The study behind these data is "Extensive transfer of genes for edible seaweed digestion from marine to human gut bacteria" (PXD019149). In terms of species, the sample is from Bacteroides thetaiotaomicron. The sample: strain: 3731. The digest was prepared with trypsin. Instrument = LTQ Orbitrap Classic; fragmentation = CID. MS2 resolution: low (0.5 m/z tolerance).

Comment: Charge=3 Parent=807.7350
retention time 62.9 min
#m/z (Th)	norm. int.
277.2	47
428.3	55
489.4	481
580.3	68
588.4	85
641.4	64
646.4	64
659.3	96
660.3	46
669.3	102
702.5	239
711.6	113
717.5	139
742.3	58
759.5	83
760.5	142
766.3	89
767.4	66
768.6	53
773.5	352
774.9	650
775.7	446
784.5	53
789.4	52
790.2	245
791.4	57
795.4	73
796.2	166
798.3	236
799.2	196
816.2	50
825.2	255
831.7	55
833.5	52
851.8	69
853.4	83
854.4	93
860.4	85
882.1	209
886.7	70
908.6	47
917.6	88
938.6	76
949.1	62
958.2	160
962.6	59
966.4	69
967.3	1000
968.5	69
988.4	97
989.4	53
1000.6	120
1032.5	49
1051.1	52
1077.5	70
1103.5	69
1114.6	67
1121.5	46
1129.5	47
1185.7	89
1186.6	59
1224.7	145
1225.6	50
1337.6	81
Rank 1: GTTQGTITDIDGNFNLANVPSSAK (99%)
Modifications: none
Molecular formula: C102H165N29O39
Calculated monoisotopic mass: 2420.1819 Da
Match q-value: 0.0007
Peak annotations: 489.4 y5, 588.4 y6, 641.4 b7-18, 659.3 b7, 660.3 b7 M+1, 702.5 y7, 711.6 b14^2, 717.5 y14^2, 759.5 b15-18^2, 760.5 b8, 773.5 y8, 825.2 b16^2, 831.7 y16^2, 860.4 b17^2, 882.1 y17^2, 886.7 y9, 908.6 b18-18^2, 917.6 b18^2, 938.6 y18^2, 958.2 b19-18^2, 967.3 b19^2, 1000.6 y10, 1103.5 b11